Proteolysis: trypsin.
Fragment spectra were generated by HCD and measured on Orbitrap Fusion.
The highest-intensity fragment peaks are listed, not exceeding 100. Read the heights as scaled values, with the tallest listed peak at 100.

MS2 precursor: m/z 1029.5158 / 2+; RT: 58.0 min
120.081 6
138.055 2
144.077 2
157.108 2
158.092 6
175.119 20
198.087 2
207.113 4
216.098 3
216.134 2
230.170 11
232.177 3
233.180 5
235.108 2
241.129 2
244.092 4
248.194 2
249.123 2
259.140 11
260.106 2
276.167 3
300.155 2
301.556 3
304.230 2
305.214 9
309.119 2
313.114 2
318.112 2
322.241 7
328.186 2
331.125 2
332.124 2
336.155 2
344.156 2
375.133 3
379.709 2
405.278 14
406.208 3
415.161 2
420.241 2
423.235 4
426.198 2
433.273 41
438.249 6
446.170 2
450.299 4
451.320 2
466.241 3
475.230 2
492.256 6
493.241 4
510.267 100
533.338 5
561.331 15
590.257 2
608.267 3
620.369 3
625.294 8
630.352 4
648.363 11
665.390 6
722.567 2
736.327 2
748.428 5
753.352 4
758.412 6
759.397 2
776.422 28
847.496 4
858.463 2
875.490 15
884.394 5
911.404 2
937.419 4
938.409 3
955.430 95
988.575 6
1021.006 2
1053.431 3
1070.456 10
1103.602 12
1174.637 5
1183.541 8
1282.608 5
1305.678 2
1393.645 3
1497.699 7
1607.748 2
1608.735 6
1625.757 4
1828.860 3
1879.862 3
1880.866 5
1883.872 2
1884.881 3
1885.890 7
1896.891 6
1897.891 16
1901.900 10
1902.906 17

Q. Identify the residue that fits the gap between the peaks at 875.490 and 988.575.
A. That is a gap of 113.085, so it matches leucine or isoleucine (L/I) (residue mass 113.084).

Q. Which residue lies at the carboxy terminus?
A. Arginine, i.e. R.

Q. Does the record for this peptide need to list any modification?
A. Yes, modified as follows: a TMTpro tag on the N-terminus.

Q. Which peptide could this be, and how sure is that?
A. [+304.2071]-QQSQVLDAMQDSFTR
Probability: 99%
Other possibilities: none close

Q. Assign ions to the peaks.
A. 175.119 (y1); 276.167 (y2); 423.235 (y3); 510.267 (y4); 625.294 (y5); 753.352 (y6); 884.394 (y7); 955.430 (y8); 1070.456 (y9); 1183.541 (y10); 1282.608 (y11); 1497.699 (y13); 1625.757 (y14); 433.273 (b1); 561.331 (b2); 648.363 (b3); 776.422 (b4); 875.490 (b5); 988.575 (b6); 1103.602 (b7); 1174.637 (b8); 1305.678 (b9); 157.108 (y1-H2O); 158.092 (y1-NH3); 259.140 (y2-NH3); 406.208 (y3-NH3); 492.256 (y4-H2O); 493.241 (y4-NH3); 608.267 (y5-NH3); 736.327 (y6-NH3); 937.419 (y8-H2O); 938.409 (y8-NH3); 1053.431 (y9-NH3); 1393.645 (y12-NH3); 1607.748 (y14-H2O); 1608.735 (y14-NH3); 630.352 (b3-H2O); 758.412 (b4-H2O); 759.397 (b4-NH3); 858.463 (b5-NH3); 405.278 (a1); 533.338 (a2); 620.369 (a3); 748.428 (a4); 847.496 (a5); 1021.006 (parent-NH3++); 198.087 (int(QS-H2O)); 207.113 (int(SF-CO)); 216.098 (int(QS)); 235.108 (int(SF)); 244.092 (int(QD)); 249.123 (int(FT)); 260.106 (int(MQ)); 300.155 (int(LDA)); 313.114 (int(QDS-H2O)); 318.112 (int(DAM)); 328.186 (int(VLD)); 331.125 (int(QDS)); 336.155 (int(SFT)); 344.156 (int(QSQ)); 375.133 (int(MQD)); 446.170 (int(DAMQ)); 120.081 (F immonium); 305.214 (tag ion)

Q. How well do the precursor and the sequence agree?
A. The calculated m/z is 1029.5159, so the error is -0.1 ppm.

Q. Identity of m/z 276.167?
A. m/z 276.167 is assigned as y2, that is, the last 2 residues (TR), charge 1+.

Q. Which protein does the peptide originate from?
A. Clusterin (Clu, P05371), residues 167 to 181.